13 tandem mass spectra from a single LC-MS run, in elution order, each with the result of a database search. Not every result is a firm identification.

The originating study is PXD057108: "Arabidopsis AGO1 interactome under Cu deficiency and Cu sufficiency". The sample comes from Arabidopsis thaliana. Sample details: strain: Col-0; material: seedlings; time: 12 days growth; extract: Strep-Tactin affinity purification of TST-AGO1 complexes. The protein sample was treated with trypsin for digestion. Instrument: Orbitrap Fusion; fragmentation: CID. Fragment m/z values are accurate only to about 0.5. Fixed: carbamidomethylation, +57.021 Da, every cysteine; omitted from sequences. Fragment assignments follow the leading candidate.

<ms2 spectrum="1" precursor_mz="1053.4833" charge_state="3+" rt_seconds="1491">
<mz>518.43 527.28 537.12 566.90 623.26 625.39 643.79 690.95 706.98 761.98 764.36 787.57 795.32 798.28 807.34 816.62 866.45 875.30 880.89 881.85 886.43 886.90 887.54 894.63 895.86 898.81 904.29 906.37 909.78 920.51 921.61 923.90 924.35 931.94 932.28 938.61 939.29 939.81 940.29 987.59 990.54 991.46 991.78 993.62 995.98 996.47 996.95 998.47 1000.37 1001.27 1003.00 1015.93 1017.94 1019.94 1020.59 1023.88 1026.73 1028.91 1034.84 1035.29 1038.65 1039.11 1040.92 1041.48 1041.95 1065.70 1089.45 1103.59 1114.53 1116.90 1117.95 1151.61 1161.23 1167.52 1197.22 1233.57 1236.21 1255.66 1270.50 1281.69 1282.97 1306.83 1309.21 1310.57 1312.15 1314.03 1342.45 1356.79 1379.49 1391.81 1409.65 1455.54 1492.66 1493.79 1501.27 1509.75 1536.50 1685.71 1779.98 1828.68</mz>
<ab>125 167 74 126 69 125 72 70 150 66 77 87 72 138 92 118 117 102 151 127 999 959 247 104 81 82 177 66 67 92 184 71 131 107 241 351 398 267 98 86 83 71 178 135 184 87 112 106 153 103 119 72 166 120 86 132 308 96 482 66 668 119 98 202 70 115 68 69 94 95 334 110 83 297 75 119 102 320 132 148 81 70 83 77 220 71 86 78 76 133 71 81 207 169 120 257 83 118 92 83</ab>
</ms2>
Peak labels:
| m/z | ion |
|---|---|
| 924.35 | y8 |
| 1167.52 | y10 +SR |
| 706.98 | y13 2+ +STG |
| 998.47 | y19 2+ |
| 1197.22 | y23 2+ |
| 886.43 | y25 3+ +TY |
| 1233.57 | b12 |
| 816.62 | b16 2+ |
| 1117.95 | b22 2+ |
| 1310.57 | b26 2+ |
| 1391.81 | b27 2+ +Y |
| 906.37 | y8-H2O |
| 1509.75 | y14-NH3 |
| 807.34 | y15 2+ or b16-H2O 2+ |
| 995.98 | b20 2+ or y28 3+ |
Suggested sequence: TAVNDTYGSRPASSHSNSTGSRPSSNYSNR selected as M+1 [75%] or TAVNDTYGSRPASSHSN[Deamidated]STGSRPSSNYSNR [5%] or TAVN[Deamidated]DTYGSRPASSHSNSTGSRPSSNYSNR [5%]

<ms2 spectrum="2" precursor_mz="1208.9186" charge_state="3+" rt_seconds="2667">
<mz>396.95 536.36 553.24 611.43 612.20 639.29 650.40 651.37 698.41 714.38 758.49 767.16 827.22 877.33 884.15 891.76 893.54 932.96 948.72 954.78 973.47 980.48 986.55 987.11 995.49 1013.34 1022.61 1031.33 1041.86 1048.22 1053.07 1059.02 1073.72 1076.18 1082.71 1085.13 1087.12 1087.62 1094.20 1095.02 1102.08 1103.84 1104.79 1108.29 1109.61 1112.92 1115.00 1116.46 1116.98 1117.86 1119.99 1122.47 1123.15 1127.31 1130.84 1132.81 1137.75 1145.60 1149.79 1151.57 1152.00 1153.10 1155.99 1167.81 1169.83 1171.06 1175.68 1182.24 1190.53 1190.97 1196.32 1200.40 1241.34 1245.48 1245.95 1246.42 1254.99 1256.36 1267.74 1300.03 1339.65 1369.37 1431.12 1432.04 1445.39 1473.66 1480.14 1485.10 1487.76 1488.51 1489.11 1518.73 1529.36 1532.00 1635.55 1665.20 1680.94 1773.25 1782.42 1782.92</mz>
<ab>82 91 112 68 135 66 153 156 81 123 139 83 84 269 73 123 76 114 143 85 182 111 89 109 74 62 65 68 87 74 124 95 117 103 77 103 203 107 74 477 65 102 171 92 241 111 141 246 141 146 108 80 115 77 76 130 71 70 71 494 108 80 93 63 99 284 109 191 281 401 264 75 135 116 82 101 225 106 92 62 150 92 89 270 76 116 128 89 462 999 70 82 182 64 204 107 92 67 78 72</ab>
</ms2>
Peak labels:
| m/z | ion |
|---|---|
| 553.24 | y5 |
| 650.40 | y6 +P |
| 948.72 | y9 +GQL |
| 1116.46 | y11 +PA |
| 986.55 | y18 2+ |
| 1167.81 | y21 2+ +SFQ |
| 639.29 | b6 |
| 1782.92 | b16 |
| 973.47 | b17 2+ +Y |
| 1059.02 | b19 2+ +GN |
| 1123.15 | b20 2+ +Q |
| 1254.99 | b22 2+ +YT |
| 1432.04 | b26 2+ |
| 1488.51 | b27 2+ +L |
| 758.49 | b7-H2O |
| 1145.60 | b11-H2O |
| 611.43 | a6 |
Suggested sequence: RGPQTVHDASNQSFQQ[Deamidated]YGNQYTPAGQLPPPPSR [30%] or RGPQTVHDASNQSFQQYGNQYTPAGQLPPPPSR selected as M+1 [25%] or RGPQTVHDASNQSFQQYGN[Deamidated]QYTPAGQLPPPPSR [15%] or RGPQTVHDASNQSFQ[Deamidated]QYGNQYTPAGQLPPPPSR [10%]

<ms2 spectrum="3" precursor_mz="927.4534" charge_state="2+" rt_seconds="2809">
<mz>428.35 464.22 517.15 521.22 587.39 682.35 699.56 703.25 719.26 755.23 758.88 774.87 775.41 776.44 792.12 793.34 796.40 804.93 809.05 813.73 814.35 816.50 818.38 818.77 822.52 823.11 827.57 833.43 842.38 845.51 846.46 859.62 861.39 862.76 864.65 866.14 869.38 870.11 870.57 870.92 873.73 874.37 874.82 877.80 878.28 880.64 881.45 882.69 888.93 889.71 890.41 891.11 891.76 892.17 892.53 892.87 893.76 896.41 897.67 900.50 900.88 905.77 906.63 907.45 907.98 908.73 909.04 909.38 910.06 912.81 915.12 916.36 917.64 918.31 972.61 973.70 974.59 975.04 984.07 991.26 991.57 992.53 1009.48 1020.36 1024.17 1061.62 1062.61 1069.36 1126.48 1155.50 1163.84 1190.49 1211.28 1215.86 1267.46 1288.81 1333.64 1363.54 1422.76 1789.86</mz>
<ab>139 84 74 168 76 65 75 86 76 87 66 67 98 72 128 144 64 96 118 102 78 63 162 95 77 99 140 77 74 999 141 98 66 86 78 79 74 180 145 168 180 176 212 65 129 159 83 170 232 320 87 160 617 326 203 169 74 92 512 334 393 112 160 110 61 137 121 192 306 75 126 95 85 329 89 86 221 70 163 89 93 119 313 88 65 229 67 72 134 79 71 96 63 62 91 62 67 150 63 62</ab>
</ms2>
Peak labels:
| m/z | ion |
|---|---|
| 464.22 | y4 |
| 521.22 | y5 +G |
| 845.51 | y8 +PNL |
| 974.59 | y9 +E |
| 1061.62 | y10 +S |
| 682.35 | y13 2+ +SSQ |
| 774.87 | y15 2+ +GQ |
| 818.38 | y16 2+ +S |
| 891.76 | y17 2+ +F |
| 793.34 | b8 |
| 1009.48 | b10 +SE |
| 1333.64 | b13 +PNL |
| 827.57 | y8-H2O |
| 775.41 | b8-H2O |
| 992.53 | b10-NH3 |
| 918.31 | precursor-H2O 2+ |
| 846.46 | y8 iso1 |
| 1062.61 | y10 iso1 |
Suggested sequence: AFSGQSSQSEPNLGFAAR [90%]
Mods: none
Backbone bonds with an ion: 9 of 17
Residues whose order the peaks leave open: G4-Q5, S6-Q8, P11-L13, F15-R18

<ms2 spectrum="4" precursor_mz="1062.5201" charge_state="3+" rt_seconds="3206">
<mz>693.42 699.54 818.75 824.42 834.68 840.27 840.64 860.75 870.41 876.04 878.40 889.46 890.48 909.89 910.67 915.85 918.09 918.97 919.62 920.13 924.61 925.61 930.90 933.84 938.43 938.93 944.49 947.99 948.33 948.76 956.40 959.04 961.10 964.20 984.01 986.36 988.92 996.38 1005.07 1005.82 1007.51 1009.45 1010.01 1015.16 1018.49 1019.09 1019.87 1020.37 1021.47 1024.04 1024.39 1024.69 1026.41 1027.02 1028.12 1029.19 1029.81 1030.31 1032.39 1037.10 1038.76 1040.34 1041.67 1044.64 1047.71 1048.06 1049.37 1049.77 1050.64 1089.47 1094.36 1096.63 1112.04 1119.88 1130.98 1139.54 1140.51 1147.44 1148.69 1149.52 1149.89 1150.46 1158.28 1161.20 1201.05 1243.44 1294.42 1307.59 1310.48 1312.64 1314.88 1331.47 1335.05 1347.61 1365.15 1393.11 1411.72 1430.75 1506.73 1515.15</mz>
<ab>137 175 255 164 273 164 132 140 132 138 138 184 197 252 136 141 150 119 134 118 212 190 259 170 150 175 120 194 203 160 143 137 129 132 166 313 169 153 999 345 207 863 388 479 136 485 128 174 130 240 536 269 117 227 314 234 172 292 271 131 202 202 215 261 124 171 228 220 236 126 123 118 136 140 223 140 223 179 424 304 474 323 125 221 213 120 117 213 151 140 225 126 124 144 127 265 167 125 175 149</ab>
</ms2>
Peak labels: no ion series assigned
Suggested sequence: no reliable match

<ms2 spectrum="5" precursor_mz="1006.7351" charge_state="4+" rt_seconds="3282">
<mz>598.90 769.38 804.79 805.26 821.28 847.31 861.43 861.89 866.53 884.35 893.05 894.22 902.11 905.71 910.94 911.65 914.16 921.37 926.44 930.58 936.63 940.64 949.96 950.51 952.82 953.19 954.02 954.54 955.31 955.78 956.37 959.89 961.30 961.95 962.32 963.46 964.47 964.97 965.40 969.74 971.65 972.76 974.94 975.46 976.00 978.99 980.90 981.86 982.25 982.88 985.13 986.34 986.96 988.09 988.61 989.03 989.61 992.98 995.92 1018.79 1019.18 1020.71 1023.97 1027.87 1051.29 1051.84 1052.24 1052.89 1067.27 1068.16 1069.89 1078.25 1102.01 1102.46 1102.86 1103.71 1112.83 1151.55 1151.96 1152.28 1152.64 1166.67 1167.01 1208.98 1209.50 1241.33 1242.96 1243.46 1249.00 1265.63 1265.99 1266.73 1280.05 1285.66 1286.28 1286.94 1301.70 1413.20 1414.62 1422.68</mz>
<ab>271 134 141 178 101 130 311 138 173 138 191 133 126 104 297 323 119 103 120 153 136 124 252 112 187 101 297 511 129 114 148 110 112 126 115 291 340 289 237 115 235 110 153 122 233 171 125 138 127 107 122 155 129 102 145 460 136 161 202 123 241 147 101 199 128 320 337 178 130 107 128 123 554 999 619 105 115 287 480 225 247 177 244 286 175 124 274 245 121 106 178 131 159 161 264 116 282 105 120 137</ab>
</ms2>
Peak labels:
| m/z | ion |
|---|---|
| 964.47 | y19 2+ |
| 1051.84 | y21 2+ +SS |
| 1102.46 | y22 2+ +T |
| 1151.96 | y23 2+ +V |
| 1265.63 | y25 2+ +DL |
| 1422.68 | b12 |
| 861.43 | b15 2+ +ADL |
| 1241.33 | b23 2+ |
Suggested sequence: APETQYQHPEIQADLVTSSGSQLSGSDGFGPSYISGRR selected as M+1 [65%] or APETQYQHPEIQADLVTSSGSQ[Deamidated]LSGSDGFGPSYISGRR [20%]

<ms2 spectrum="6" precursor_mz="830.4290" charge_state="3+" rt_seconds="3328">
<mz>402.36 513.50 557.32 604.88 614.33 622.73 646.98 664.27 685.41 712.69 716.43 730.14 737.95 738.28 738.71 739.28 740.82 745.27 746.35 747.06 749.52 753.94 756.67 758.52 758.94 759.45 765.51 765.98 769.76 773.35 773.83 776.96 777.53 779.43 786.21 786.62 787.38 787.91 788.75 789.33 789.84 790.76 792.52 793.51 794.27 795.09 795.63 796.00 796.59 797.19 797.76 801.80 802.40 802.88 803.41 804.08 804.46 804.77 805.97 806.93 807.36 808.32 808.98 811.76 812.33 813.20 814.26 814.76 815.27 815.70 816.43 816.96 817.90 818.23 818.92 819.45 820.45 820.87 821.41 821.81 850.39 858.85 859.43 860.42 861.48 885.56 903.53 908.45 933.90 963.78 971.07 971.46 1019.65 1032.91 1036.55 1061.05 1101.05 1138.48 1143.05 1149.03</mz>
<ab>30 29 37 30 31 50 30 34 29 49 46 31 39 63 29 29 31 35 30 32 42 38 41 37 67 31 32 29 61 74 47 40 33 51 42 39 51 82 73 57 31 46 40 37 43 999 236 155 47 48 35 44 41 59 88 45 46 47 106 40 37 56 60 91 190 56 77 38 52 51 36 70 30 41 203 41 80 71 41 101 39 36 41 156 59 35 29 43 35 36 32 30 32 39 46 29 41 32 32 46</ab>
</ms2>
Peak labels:
| m/z | ion |
|---|---|
| 773.35 | y6 |
| 860.42 | y7 +S |
| 885.56 | b9 |
| 805.97 | b16-H2O 2+ |
| 861.48 | y7 iso1 |
Suggested sequence: DTSKGALLVNNLDSSISNQELNR selected as M+1 [75%]

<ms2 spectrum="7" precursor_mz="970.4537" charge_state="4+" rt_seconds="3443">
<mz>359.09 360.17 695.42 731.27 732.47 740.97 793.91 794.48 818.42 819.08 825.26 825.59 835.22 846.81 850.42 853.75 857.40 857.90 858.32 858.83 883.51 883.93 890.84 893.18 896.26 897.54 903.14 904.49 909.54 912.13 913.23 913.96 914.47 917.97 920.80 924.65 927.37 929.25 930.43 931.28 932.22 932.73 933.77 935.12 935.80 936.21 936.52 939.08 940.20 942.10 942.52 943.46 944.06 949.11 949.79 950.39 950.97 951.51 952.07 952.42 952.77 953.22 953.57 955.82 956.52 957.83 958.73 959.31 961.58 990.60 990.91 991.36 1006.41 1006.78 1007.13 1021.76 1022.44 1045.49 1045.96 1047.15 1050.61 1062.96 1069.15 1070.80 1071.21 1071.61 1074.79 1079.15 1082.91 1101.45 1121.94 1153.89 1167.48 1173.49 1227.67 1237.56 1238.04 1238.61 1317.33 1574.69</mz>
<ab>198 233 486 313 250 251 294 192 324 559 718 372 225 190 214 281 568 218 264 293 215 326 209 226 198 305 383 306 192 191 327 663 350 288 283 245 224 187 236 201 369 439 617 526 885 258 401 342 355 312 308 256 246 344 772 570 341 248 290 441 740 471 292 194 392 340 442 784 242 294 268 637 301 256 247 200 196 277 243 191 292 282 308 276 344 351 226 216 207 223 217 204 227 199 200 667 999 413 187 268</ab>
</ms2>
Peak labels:
| m/z | ion |
|---|---|
| 359.09 | y3 +PSR |
| 731.27 | y6 +PFQ |
| 793.91 | y14 2+ |
| 857.90 | y15 2+ +K |
| 949.79 | y17 2+ +IA |
| 1006.41 | y18 2+ +I |
| 1070.80 | y19 2+ +Q |
| 936.52 | b8 |
| 933.77 | b17 2+ |
| 990.60 | b18 2+ +I |
| 1082.91 | b20 2+ +IA |
| 1574.69 | b29 2+ |
| 930.43 | y8-NH3 |
| 1045.49 | y9-NH3 |
Suggested sequence: TLM[Oxidation]MSLQDDDQNAGTTQIIAKPTPNDDDTPFQPSR selected as M+1 [80%]

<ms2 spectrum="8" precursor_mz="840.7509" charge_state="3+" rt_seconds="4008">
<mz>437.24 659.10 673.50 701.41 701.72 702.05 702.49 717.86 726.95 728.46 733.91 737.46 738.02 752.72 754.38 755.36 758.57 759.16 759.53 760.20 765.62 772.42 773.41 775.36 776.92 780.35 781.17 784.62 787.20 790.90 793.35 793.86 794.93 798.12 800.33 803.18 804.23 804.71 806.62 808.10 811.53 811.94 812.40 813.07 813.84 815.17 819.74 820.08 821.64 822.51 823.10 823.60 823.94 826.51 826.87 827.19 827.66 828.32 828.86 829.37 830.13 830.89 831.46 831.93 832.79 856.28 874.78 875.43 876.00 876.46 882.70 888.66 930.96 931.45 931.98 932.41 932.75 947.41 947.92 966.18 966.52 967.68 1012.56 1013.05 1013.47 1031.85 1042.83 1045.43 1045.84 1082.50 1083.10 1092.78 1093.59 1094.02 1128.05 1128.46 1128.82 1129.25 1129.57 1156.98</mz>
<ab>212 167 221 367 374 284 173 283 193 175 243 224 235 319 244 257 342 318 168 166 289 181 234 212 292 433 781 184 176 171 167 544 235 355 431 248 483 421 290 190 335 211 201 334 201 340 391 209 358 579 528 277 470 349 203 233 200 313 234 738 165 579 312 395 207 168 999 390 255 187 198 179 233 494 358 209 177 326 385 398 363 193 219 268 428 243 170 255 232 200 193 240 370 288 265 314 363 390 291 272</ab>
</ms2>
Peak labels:
| m/z | ion |
|---|---|
| 701.72 | y13 2+ |
| 780.35 | y15 2+ +SA |
| 830.89 | y16 2+ +T |
| 874.78 | y17 2+ +S |
| 931.45 | y18 2+ +L |
| 1012.56 | y19 2+ +Y |
| 1092.78 | y20 2+ +C |
| 1128.46 | y21 2+ +A |
| 752.72 | y21 3+ |
| 772.42 | b6 |
Suggested sequence: TYACYLSTSAGPVLGVMYLSTHK selected as M+1 [90%]
Mods: only the fixed ones
Backbone bonds with an ion: 8 of 22
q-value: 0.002
Residues whose order the peaks leave open: T1-Y2, S9-A10, G11-K23

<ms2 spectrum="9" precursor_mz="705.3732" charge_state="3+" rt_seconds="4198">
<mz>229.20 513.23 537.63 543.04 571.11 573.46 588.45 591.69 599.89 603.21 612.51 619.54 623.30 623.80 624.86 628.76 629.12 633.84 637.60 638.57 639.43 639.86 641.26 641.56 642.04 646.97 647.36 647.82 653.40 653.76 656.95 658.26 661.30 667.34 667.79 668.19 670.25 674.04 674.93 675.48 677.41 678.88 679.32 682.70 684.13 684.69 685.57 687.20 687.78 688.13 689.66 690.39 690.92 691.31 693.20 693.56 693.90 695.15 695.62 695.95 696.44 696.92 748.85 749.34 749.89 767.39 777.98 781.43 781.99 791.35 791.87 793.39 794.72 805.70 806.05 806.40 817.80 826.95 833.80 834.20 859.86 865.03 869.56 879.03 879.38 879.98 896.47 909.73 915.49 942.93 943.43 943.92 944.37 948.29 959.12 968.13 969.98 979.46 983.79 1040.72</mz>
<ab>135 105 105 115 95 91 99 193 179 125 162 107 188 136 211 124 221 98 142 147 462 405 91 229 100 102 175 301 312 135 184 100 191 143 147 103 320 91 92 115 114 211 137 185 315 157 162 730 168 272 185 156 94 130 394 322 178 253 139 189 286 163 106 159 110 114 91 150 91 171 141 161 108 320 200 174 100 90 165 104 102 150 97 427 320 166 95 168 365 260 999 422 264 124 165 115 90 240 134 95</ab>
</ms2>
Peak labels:
| m/z | ion |
|---|---|
| 599.89 | y10 2+ |
| 748.85 | y13 2+ +QAV |
| 805.70 | y14 2+ +I |
| 879.03 | y15 2+ +F |
| 943.43 | y16 2+ +Q |
| 229.20 | b2 +VE |
| 915.49 | b8 |
Suggested sequence: VEQFIQAVGSFEDKIFQK selected as M+1 [70%]

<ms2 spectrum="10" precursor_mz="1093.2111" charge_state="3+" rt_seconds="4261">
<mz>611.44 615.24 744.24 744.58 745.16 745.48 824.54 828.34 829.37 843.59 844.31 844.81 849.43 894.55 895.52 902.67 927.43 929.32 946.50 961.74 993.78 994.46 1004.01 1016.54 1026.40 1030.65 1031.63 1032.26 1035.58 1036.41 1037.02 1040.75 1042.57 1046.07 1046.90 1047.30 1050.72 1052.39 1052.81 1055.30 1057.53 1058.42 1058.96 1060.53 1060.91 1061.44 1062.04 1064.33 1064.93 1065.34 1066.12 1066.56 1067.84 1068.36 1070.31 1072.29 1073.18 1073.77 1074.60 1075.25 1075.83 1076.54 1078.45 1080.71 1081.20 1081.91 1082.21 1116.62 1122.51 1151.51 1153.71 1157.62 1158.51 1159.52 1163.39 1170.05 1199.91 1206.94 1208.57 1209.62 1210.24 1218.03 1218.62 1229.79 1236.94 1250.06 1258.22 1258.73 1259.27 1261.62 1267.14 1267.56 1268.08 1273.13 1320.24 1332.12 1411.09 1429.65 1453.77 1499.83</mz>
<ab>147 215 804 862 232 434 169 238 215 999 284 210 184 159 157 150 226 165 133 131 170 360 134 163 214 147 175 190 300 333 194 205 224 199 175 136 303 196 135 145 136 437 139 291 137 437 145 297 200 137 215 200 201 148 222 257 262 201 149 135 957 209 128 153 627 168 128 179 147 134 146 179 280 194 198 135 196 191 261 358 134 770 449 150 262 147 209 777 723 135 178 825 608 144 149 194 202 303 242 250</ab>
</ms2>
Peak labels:
| m/z | ion |
|---|---|
| 744.58 | y7 |
| 843.59 | y8 +V |
| 1157.62 | y11 +SNL |
| 929.32 | y18 2+ |
| 1258.73 | y24 2+ |
| 1061.44 | b20 2+ |
| 1218.03 | b23 2+ +SNL |
| 1267.56 | b24 2+ +V |
| 1429.65 | b27 2+ +PVQ |
| 1116.62 | b11-H2O |
Suggested sequence: ETAAELFGEEGTWAR[Deamidated]GESVVSNLVPVQSASR [20%] or ETAAELFGEEGTWARGESVVSNLVPVQSASR selected as M+1 [5%]

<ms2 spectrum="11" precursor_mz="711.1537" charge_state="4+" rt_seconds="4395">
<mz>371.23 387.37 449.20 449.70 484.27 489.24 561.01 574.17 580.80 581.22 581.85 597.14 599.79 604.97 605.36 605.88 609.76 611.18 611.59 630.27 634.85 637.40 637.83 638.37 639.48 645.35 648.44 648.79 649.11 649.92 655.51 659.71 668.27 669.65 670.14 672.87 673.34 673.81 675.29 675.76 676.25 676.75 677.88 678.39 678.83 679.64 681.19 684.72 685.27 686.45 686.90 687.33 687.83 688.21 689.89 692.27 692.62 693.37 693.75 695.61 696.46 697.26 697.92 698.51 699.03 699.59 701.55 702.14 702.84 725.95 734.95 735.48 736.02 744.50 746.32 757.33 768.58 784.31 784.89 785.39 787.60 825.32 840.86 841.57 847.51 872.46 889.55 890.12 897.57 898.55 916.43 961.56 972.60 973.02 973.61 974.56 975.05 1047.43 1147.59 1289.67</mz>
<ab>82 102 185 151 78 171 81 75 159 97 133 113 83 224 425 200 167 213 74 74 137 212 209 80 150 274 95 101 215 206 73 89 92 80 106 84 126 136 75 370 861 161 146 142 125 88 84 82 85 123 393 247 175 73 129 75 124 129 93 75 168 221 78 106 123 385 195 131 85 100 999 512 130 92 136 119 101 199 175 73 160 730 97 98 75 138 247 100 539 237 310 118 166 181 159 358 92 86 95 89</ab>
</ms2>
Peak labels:
| m/z | ion |
|---|---|
| 387.37 | y3 +LVR |
| 630.27 | y5 +QD |
| 734.95 | y14 2+ |
| 1047.43 | b9 |
| 637.40 | b11 2+ +IL |
| 686.90 | b12 2+ +V |
| 787.60 | b15 2+ +GGS |
| 916.43 | b17 2+ +TR |
| 972.60 | b18 2+ +I |
| 484.27 | y4-H2O |
| 574.17 | b5-NH3 |
| 897.57 | y8 or y17 2+ |
Suggested sequence: LSFKDIDEVILVGGSTRIPAVQDLVR selected as M+1 [90%]
Mods: none
Backbone bonds with an ion: 8 of 25
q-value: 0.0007
Residues whose order the peaks leave open: L1-V9, G13-S15, T16-R17, P19-V21, Q22-D23, L24-R26

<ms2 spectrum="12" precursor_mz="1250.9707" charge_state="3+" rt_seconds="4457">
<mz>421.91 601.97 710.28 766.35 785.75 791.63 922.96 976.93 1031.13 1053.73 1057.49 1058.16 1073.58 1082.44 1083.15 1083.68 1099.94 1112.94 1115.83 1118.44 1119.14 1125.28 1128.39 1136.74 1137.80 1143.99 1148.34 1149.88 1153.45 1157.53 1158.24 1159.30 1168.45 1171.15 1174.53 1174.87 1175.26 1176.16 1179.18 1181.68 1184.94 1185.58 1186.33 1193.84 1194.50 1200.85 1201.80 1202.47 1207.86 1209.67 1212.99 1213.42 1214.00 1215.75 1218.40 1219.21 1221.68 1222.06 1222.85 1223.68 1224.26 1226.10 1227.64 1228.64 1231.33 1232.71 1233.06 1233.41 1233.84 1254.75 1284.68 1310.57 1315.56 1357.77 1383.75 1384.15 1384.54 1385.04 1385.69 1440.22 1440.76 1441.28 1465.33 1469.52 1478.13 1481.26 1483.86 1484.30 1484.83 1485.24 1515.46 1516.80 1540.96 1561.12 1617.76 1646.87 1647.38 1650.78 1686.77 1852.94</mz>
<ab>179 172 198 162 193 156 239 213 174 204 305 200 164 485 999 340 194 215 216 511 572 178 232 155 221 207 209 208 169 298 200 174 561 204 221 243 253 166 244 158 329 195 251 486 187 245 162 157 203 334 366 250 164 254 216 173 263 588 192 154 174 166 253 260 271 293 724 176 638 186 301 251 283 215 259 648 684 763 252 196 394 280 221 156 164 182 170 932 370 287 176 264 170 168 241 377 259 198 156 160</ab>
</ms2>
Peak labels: no ion series assigned
Suggested sequence: no reliable match

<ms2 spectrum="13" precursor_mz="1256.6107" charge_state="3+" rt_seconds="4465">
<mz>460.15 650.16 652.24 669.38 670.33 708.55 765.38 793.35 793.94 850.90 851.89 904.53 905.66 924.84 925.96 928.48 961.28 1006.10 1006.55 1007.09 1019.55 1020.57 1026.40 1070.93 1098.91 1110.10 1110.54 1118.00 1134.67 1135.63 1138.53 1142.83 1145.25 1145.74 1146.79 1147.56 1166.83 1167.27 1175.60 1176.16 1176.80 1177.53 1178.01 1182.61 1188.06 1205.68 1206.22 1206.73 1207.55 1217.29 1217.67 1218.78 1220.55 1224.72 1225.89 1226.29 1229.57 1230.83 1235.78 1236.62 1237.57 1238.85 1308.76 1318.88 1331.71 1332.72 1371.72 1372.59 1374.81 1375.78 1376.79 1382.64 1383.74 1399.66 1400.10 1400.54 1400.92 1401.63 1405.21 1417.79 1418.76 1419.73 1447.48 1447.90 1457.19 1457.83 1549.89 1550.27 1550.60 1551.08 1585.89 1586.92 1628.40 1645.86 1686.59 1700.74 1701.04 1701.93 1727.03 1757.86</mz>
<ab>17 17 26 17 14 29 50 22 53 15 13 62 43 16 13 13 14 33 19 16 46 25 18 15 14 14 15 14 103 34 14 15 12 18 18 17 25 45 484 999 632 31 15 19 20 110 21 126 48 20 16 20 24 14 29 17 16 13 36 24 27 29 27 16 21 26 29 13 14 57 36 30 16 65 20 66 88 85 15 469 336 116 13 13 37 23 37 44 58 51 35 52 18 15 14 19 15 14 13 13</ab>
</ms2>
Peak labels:
| m/z | ion |
|---|---|
| 708.55 | y6 |
| 904.53 | y8 +PV |
| 1019.55 | y9 +D |
| 1134.67 | y10 +D |
| 1205.68 | y11 +A |
| 1375.78 | y13 +GL |
| 1585.89 | y15 +PL |
| 1006.10 | y18 2+ +YFD |
| 1176.16 | y22 2+ |
| 1371.72 | y25 2+ +DLY |
| 1457.19 | y27 2+ +GN |
| 1550.27 | y29 2+ +GE |
| 1417.79 | b14 |
| 1757.86 | b18 |
| 1167.27 | y22-H2O 2+ |
| 1237.57 | b13-NH3 |
| 1399.66 | b14-H2O |
| 1188.06 | b23-H2O 2+ |
| 1308.76 | b26-H2O 2+ |
| 905.66 | y8 iso1 |
| 1020.57 | y9 iso1 |
| 1135.63 | y10 iso1 |
| 1376.79 | y13 iso1 |
| 1418.76 | b14 iso1 |
Suggested sequence: INGLDGVGEGNDLYPGGQ[Deamidated]YFDPLGLADDPVTFAELK [45%] or INGLDGVGEGNDLYPGGQYFDPLGLADDPVTFAELK selected as M+1 [25%] or INGLDGVGEGN[Deamidated]DLYPGGQYFDPLGLADDPVTFAELK [10%] or IN[Deamidated]GLDGVGEGNDLYPGGQYFDPLGLADDPVTFAELK [5%]